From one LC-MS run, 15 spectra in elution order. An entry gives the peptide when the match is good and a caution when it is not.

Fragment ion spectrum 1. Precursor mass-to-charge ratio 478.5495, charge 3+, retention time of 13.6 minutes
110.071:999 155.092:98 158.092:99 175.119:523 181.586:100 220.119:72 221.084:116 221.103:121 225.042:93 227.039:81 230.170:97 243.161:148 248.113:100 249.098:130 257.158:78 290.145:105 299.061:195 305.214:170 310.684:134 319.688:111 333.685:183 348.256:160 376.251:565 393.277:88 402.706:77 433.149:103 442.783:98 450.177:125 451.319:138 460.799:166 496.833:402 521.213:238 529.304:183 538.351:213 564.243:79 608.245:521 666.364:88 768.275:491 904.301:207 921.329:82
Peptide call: [TMTpro]-AHH[Oxidation]C[Carbamidomethyl]SAC[Carbamidomethyl]DR (55%); alternatively [TMTpro]-AH[Oxidation]HC[Carbamidomethyl]SAC[Carbamidomethyl]DR (20%)
Too few site-determining ions to place the modification firmly.
Explained peaks (top candidate): immonium H at 110.071, y1-NH3 at 158.092, y1 at 175.119, b2²⁺ at 257.158, y2 at 290.145, whole tag at 305.214, b3²⁺ at 333.685, a1 at 348.256, b1 at 376.251, y3-NH3 at 433.149, y3 at 450.177, y4 at 521.213, y5 at 608.245, b3 at 666.364, y6 at 768.275, y7-NH3 at 904.301, y7 at 921.329

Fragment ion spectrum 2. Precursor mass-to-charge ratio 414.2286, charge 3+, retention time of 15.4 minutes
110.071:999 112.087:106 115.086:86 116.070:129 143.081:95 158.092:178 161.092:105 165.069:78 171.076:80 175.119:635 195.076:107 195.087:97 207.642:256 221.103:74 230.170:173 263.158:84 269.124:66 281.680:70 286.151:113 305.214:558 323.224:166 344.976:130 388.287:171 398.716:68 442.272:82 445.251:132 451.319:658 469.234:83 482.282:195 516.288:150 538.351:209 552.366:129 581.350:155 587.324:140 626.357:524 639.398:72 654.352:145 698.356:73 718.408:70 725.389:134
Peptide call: [TMTpro]-HT[Dehydrated]EAAAAQR (80%); alternatively [TMTpro]-HTE[Dehydrated]AAAAQR (10%)
Too few site-determining ions to place the modification firmly.
Source protein: Heterogeneous nuclear ribonucleoprotein D0 (Hnrnpd, Q60668)
Position in protein: 86-94
Explained peaks (top candidate): immonium H at 110.071, immonium R-NH3 at 112.087, internal-AA-CO at 115.086, internal-AA at 143.081, y1-NH3 at 158.092, y1 at 175.119, b2²⁺ at 263.158, y2-NH3 at 286.151, whole tag at 305.214, b5²⁺ at 398.716, b1 at 442.272, y4 at 445.251, y5 at 516.288, y6 at 587.324, a3 at 626.357, b3 at 654.352, y7-H2O at 698.356, b4 at 725.389

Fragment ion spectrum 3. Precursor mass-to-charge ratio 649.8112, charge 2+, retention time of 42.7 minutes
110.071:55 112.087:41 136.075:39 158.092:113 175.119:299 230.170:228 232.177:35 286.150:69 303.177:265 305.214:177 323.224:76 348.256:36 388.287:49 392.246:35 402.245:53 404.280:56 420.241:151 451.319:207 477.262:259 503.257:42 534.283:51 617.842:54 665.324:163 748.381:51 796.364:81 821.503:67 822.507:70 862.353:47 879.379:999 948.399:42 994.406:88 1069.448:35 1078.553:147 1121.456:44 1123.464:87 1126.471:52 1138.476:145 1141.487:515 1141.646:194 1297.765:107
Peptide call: [TMTpro]-N[Deamidated]GGMMAEGAR (99%)
Calculated mass: 1297.6079 Da
Source protein: Translational activator of cytochrome c oxidase 1 (Taco1, Q8K0Z7)
Position in protein: 168-177
Explained peaks: immonium R-NH3 at 112.087, y1-NH3 at 158.092, y1 at 175.119, y3-NH3 at 286.150, y3 at 303.177, whole tag at 305.214, a1 at 392.246, b1 at 420.241, b2 at 477.262, y5 at 503.257, b3 at 534.283, b4 at 665.324, b5 at 796.364, y9-NH3 at 862.353, y9 at 879.379

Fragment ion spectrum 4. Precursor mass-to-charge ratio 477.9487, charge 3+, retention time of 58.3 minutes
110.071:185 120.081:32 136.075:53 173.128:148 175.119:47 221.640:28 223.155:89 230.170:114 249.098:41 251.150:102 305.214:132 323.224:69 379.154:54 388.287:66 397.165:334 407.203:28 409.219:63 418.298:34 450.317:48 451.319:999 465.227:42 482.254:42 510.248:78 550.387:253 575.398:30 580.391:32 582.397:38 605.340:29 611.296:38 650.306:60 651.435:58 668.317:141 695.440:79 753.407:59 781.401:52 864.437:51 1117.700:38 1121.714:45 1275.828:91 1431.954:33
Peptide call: MQHITGLTVK[TMTpro] (99%)
Calculated mass: 1430.8240 Da
Source protein: Prolyl 4-hydroxylase subunit alpha-2 (P4ha2, Q60716)
Position in protein: 404-413
Explained peaks: immonium H at 110.071, internal-HI-CO at 223.155, internal-HI at 251.150, whole tag at 305.214, b3-H2O at 379.154, b3 at 397.165, internal-HITG at 409.219, y1 at 451.319, b9-H2O²⁺ at 482.254, b4 at 510.248, y2 at 550.387, b5 at 611.296, b6-H2O at 650.306, y3 at 651.435, b6 at 668.317, a7 at 753.407, b7 at 781.401, b8-H2O at 864.437

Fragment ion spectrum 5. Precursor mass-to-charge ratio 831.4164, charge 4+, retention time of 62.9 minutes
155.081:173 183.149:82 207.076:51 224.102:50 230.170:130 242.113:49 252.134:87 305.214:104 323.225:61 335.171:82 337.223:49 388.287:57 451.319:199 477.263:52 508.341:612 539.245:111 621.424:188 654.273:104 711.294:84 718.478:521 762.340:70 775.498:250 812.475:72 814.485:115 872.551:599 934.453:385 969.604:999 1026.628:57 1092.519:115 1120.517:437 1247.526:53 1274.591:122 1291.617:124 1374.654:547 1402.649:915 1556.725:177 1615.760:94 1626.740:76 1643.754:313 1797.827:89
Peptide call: [TMTpro]-GDRGEDGEPGQPGSPGPTGEN[Deamidated]GPPGPLGK[TMTpro] (90%)
Calculated mass: 3321.6359 Da
Source protein: Collagen alpha-2(XI) chain (Col11a2, Q64739)
Position in protein: 1291-1319
Explained peaks: internal-PG at 155.081, internal-PGS-H2O at 224.102, internal-PGS at 242.113, internal-PGP at 252.134, whole tag at 305.214, y1 at 451.319, b2 at 477.263, y2 at 508.341, internal-PGPTGE at 539.245, y3 at 621.424, y4 at 718.478, y5 at 775.498, y6 at 872.551, b6 at 934.453, y7 at 969.604, y8 at 1026.628, a8 at 1092.519, b8 at 1120.517, b10 at 1274.591, a11 at 1374.654, b11 at 1402.649, b13 at 1556.725, a14 at 1615.760, b14-NH3 at 1626.740, b14 at 1643.754, b16 at 1797.827

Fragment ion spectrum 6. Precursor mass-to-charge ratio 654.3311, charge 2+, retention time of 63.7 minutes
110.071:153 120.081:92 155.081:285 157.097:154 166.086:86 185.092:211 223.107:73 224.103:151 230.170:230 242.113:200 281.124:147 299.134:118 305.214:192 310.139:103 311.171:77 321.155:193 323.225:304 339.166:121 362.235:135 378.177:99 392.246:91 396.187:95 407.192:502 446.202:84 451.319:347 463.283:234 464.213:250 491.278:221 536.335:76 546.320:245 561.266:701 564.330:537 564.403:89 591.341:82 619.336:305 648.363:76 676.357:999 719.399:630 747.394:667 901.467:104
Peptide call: [TMTpro]-GEQGAPGPSGF (99%)
Calculated mass: 1306.6478 Da
Source protein: Collagen alpha-1(II) chain (Col2a1, P28481)
Position in protein: 654-664
Cleavage: one end was not made by the enzyme
Explained peaks: immonium F at 120.081, internal-PG at 155.081, internal-PS-CO at 157.097, y1 at 166.086, internal-PS at 185.092, y2 at 223.107, internal-GPS-H2O at 224.103, internal-GPS at 242.113, internal-GPSG at 299.134, whole tag at 305.214, y3 at 310.139, internal-PGPS at 339.166, b1 at 362.235, internal-PGPSG at 396.187, y4 at 407.192, y5-H2O at 446.202, a2 at 463.283, y5 at 464.213, b2 at 491.278, y6 at 561.266, a3 at 591.341, b3 at 619.336, a4 at 648.363, b4 at 676.357, a5 at 719.399, b5 at 747.394, b7 at 901.467

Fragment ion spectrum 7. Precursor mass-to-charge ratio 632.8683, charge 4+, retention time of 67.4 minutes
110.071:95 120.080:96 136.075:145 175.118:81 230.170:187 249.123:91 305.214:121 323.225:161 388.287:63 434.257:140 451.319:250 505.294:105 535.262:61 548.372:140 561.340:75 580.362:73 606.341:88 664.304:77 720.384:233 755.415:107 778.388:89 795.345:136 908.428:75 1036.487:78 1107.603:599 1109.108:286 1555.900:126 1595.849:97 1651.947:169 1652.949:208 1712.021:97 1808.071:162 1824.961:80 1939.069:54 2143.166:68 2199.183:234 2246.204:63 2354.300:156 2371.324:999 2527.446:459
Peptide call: [TMTpro]-EATNPPIIQEEK[TMTpro]PK[TMTpro] with a sodium ion in place of a proton (+21.982 Da) (unlocalised) (90%)
Source protein: Protein disulfide-isomerase A3 (Pdia3, P27773)
Position in protein: 483-496
Explained peaks: whole tag at 305.214, b1 at 434.257, y1 at 451.319, b2 at 505.294, y2 at 548.372, b3 at 606.341, b4 at 720.384, y9 at 1712.021

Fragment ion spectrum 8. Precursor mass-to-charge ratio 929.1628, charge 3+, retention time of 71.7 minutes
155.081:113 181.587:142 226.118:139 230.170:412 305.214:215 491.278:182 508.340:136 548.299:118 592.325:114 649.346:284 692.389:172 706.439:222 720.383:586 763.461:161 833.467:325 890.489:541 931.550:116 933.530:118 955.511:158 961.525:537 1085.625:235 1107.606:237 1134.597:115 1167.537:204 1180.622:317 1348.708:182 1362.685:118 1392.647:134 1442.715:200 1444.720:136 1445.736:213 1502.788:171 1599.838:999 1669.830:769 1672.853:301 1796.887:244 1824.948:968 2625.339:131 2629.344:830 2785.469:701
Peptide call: not identified

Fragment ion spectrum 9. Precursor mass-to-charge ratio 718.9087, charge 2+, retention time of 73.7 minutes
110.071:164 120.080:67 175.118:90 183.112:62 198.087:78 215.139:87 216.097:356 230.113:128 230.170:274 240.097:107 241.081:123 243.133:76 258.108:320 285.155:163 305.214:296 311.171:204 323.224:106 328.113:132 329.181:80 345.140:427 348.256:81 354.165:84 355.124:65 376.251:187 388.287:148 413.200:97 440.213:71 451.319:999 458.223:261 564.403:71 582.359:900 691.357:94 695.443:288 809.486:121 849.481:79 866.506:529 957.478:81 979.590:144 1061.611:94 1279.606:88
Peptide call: ISQEIGNLMK[TMTpro] (99%)
Calculated mass: 1435.8029 Da
Source protein: Prolyl 3-hydroxylase 1 (P3h1, Q3V1T4)
Position in protein: 420-429
Explained peaks: b2-H2O at 183.112, internal-SQ-H2O at 198.087, internal-EI-CO at 215.139, internal-SQ at 216.097, internal-QE-CO at 230.113, internal-QE-H2O at 240.097, internal-EI at 243.133, internal-QE at 258.108, internal-IGN at 285.155, whole tag at 305.214, b3-H2O at 311.171, b3 at 329.181, internal-SQE at 345.140, b4-H2O at 440.213, y1 at 451.319, b4 at 458.223, y2 at 582.359, y3 at 695.443, y4 at 809.486, y5-NH3 at 849.481, y5 at 866.506, y6 at 979.590

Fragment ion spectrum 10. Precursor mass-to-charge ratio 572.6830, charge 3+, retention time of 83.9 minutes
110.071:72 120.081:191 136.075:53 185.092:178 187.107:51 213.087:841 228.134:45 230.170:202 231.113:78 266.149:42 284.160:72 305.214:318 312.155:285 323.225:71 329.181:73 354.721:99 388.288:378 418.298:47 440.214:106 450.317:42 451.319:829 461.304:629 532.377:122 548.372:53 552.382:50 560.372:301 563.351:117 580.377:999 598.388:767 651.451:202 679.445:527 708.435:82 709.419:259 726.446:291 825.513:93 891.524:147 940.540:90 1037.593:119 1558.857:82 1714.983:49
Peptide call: FK[TMTpro]VPDVQFK[TMTpro] (99%)
Calculated mass: 1715.0267 Da
Source protein: AHNAK nucleoprotein (Ahnak, E9Q616)
Position in protein: 4285-4293
Explained peaks: immonium F at 120.081, internal-PD-CO at 185.092, internal-PD at 213.087, internal-VQ at 228.134, whole tag at 305.214, internal-VPD at 312.155, internal-PDVQ at 440.214, y1 at 451.319, internal-K[TMTpro]V at 532.377, a2 at 552.382, b2-NH3 at 563.351, b2 at 580.377, y2 at 598.388, a3 at 651.451, b3 at 679.445, y3-H2O at 708.435, y3-NH3 at 709.419, y3 at 726.446, y4 at 825.513, b5 at 891.524, y5 at 940.540, y6 at 1037.593

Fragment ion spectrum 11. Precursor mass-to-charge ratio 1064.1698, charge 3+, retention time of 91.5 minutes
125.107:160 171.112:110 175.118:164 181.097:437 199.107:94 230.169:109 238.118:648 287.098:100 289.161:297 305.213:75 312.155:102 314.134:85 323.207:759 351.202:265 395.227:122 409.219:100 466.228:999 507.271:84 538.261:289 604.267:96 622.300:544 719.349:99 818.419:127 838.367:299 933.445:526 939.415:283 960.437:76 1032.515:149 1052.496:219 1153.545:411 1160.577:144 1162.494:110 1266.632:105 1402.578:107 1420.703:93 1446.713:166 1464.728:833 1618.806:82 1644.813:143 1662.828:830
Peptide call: [TMTpro]-SDDPVDVQVN[Deamidated]GNLIQESDNLEAEDNR (75%); alternatively [TMTpro]-SDDPVDVQVNGN[Deamidated]LIQESDNLEAEDNR (10%)
Too few site-determining ions to place the modification firmly.
Source protein: Proton-coupled zinc antiporter SLC30A1 (Slc30a1, Q60738)
Position in protein: 209-234
Explained peaks (top candidate): y1 at 175.118, internal-N[Deamidated]GN at 287.098, y2 at 289.161, whole tag at 305.213, internal-DPV at 312.155, b2 at 507.271, y5 at 604.267, b3 at 622.300, b4 at 719.349, b5 at 818.419, b6 at 933.445, y8 at 960.437, b7 at 1032.515, b8 at 1160.577, y10 at 1162.494, y12-NH3 at 1402.578

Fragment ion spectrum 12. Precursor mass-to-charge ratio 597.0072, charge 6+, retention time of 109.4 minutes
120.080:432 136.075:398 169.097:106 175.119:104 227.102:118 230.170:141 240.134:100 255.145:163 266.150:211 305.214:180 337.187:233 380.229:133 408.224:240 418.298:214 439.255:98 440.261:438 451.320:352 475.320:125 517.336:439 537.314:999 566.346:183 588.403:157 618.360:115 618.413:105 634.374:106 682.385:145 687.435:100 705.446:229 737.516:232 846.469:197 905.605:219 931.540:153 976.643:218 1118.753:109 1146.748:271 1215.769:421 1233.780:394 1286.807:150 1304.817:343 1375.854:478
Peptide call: [TMTpro]-K[TMTpro]PAAGLSAAPVPPAAAPLLDFSSDSVPPAPR via the M+1 peak (90%)
Calculated mass: 3575.0008 Da
Source protein: Reticulon-4 (Rtn4, Q99P72)
Position in protein: 59-89
Explained peaks: immonium F at 120.080, internal-PA at 169.097, y1 at 175.119, internal-PAA at 240.134, y2-NH3 at 255.145, internal-PPA at 266.150, whole tag at 305.214, internal-PPAA at 337.187, internal-PPAAA at 408.224, internal-PLLD at 439.255, y4 at 440.261, b5²⁺ at 517.336, y5 at 537.314, b1 at 737.516, b3 at 905.605, b4 at 976.643, a6 at 1118.753, b6 at 1146.748, b7-H2O at 1215.769, b7 at 1233.780, b8-H2O at 1286.807, b8 at 1304.817, b9 at 1375.854

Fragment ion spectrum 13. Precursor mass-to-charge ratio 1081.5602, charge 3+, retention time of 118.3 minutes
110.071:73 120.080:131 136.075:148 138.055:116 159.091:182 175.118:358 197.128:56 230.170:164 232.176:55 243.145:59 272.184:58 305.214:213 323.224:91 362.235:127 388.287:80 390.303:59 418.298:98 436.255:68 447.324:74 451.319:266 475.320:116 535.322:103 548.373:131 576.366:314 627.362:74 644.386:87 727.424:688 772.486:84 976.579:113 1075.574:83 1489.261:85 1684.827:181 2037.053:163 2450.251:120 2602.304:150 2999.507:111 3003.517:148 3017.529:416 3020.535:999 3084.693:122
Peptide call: [TMTpro]-GLTPVFGPYTRPTESELWDM[Oxidation]WAVIR via the M+1 peak (70%); alternatively [TMTpro]-GLTPVFGPYTRPTESELW[Oxidation]DMWAVIR via the M+1 peak (15%)
Too few site-determining ions to place the modification firmly.
Source protein: Mesoderm-specific transcript protein (Mest, Q07646)
Position in protein: 216-240
Explained peaks (top candidate): immonium F at 120.080, immonium Y at 136.075, immonium W at 159.091, y1 at 175.118, whole tag at 305.214, b1 at 362.235, a2 at 447.324, b2 at 475.320, a3 at 548.373, b3 at 576.366, y5-NH3 at 627.362, y5 at 644.386, y6-CH4SO at 727.424, b5 at 772.486, b7 at 976.579, b17²⁺ at 1075.574, y14-CH4SO at 1684.827, b16 at 2037.053, y22-CH4SO at 2602.304

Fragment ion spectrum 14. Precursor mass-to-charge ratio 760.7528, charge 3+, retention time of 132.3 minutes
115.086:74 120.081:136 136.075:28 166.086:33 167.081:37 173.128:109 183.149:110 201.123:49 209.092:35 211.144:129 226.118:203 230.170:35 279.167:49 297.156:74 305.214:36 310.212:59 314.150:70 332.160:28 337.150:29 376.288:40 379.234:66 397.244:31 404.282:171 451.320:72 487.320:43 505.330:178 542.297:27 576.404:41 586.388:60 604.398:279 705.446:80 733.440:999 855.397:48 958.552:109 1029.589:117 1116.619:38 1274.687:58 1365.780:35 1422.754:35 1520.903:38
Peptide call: [TMTpro]-VTVEPQASGTPSFPLVSLF (99%)
Calculated mass: 2279.2374 Da
Source protein: Mannosyl-oligosaccharide glucosidase (Mogs, Q80UM7)
Position in protein: 187-205
Cleavage: one end was not made by the enzyme
Explained peaks: immonium F at 120.081, y1 at 166.086, internal-TV-CO at 173.128, internal-PL-CO at 183.149, internal-TV at 201.123, internal-PL at 211.144, internal-PQ at 226.118, y2 at 279.167, internal-PQA at 297.156, whole tag at 305.214, internal-PLV at 310.212, internal-PSF-H2O at 314.150, internal-PSF at 332.160, a1 at 376.288, internal-PLVS at 397.244, b1 at 404.282, b2-H2O at 487.320, b2 at 505.330, internal-PSFPL at 542.297, a3 at 576.404, b3-H2O at 586.388, b3 at 604.398, a4 at 705.446, b4 at 733.440, b6 at 958.552, b7 at 1029.589, b8 at 1116.619, b10 at 1274.687

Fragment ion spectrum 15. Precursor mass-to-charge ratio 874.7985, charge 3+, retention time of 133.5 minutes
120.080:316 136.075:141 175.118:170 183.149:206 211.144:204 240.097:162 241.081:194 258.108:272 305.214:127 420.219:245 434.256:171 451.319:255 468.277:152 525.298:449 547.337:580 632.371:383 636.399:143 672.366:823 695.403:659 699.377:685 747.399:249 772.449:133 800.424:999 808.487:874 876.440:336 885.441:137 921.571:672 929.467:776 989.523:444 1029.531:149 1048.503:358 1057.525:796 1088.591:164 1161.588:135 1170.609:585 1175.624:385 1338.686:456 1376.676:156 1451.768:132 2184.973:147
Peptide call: [TMTpro]-YGFQEQLLYSVLEDLVSTGR via the M+1 peak (99%)
Calculated mass: 2620.3709 Da
Source protein: E3 UFM1-protein ligase 1 (Ufl1, Q8CCJ3)
Position in protein: 210-229
Explained peaks: immonium F at 120.080, immonium Y at 136.075, y1 at 175.118, internal-QE-H2O at 240.097, internal-QE at 258.108, whole tag at 305.214, y4 at 420.219, b1 at 468.277, b2 at 525.298, y6 at 632.371, b3 at 672.366, y7 at 747.399, b4 at 800.424, y8 at 876.440, b5 at 929.467, y9 at 989.523, a6 at 1029.531, b6 at 1057.525, y10 at 1088.591, b7 at 1170.609, y11 at 1175.624, y12 at 1338.686, y13 at 1451.768

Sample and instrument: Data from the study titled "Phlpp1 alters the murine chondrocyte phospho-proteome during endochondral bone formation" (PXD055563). Sample organism: Mus musculus. Recorded for this sample: material: chondrocytes; extract: total protein (unenriched); fraction: 02. enzyme=trypsin. The instrument was Orbitrap Fusion Lumos.